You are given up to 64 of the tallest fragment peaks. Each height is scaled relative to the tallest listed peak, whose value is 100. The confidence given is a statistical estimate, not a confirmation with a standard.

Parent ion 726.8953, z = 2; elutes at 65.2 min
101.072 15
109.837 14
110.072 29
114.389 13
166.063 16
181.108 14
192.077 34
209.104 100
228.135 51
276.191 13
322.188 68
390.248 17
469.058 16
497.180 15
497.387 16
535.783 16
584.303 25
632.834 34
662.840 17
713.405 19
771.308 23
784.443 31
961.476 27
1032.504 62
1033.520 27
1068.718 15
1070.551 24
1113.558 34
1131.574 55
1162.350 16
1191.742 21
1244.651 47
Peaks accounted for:
* 961.48 = y7+
* 1032.50 = y8+ +A
* 1131.57 = y9+ +V
* 1244.65 = y10+ +L
* 209.10 = b2+ +AH
* 322.19 = b3+ +L
* 1113.56 = y9-H2O+
* 181.11 = a2+
* 110.07 = imm(H)
Peptide matches: {"AHLVAVFNEYQR(+6)": "low"}
Observed mass: 1451.776 Da

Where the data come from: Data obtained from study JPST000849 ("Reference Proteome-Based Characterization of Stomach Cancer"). The material is from Homo sapiens. The sample: strain: SNU-1; material: cells; health: stomach cancer; fraction: fraction 7. Proteins were cut into peptides with trypsin. Note that the data were acquired on Q Exactive with HCD fragmentation.